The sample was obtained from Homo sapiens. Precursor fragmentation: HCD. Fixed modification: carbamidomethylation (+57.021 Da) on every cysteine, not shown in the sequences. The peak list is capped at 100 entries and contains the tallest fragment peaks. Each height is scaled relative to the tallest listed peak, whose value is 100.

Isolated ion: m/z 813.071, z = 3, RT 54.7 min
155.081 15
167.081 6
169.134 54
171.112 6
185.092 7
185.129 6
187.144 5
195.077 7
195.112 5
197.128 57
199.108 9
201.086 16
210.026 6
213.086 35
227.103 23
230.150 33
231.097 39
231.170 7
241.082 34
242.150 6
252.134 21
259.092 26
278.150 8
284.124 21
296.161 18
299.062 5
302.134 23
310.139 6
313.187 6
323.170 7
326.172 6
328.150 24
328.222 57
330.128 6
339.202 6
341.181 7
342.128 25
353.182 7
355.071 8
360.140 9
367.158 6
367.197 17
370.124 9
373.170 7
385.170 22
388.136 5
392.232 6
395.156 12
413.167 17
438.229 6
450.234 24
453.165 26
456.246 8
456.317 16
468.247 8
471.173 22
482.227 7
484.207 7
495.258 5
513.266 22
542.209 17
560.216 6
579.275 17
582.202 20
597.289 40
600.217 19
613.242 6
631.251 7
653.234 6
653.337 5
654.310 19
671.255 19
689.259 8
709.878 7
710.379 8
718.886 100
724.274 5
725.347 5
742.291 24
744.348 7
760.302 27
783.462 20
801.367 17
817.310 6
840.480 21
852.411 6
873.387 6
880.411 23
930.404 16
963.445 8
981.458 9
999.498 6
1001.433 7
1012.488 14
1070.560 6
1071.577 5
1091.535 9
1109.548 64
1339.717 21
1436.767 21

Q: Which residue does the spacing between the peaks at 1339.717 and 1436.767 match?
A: The residue matching the gap of 97.050 is proline (P), residue mass 97.053.

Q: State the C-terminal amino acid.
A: Leucine or isoleucine, i.e. L/I.

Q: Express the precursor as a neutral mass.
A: 2436.191 Da, calculated as (m/z − 1.00728) × 3.

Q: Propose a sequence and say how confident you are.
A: EEETEAAIGAPPTATEGPETKPVL
Confidence: 99%
Close rivals: nothing close

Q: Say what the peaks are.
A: 231.170 (y(2)), 328.222 (y(3)), 456.317 (y(4)), 783.462 (y(7)), 392.232 (y(7)^2+), 840.480 (y(8)), 1070.560 (y(10)), 1339.717 (y(13)), 1436.767 (y(14)), 718.886 (y(14)^2+), 259.092 (b(2)), 388.136 (b(3)), 689.259 (b(6)), 760.302 (b(7)), 873.387 (b(8)), 930.404 (b(9)), 1001.433 (b(10)), 709.878 (y(14)-H2O^2+), 710.379 (y(14)-NH3^2+), 241.082 (b(2)-H2O), 370.124 (b(3)-H2O), 471.173 (b(4)-H2O), 600.217 (b(5)-H2O), 671.255 (b(6)-H2O), 742.291 (b(7)-H2O), 231.097 (a(2)), 360.140 (a(3)), 242.150 (internal AIG), 278.150 (internal PPT-H2O), 284.124 (internal EGP), 296.161 (internal PPT), 302.134 (internal TEA), 310.139 (internal PET-H2O), 313.187 (internal AAIG), 323.170 (internal GAPP), 328.150 (internal PET), 339.202 (internal IGAP), 367.197 (internal APPT), 373.170 (internal TEAA), 385.170 (internal TEGP), 413.167 (internal EGPE), 456.246 (internal PETK), 468.247 (internal PPTAT), 597.289 (internal PPTATE)

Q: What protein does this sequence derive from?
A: Transcription intermediary factor 1-beta (TRIM28, Q13263), residues 555 to 578.

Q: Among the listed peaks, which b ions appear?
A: b2, b3, b6, b7, b8, b9 and b10.

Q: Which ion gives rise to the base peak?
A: m/z 718.886: y(14)^2+, the last 14 residues (PPTATEGPETKPVL), charge 2+.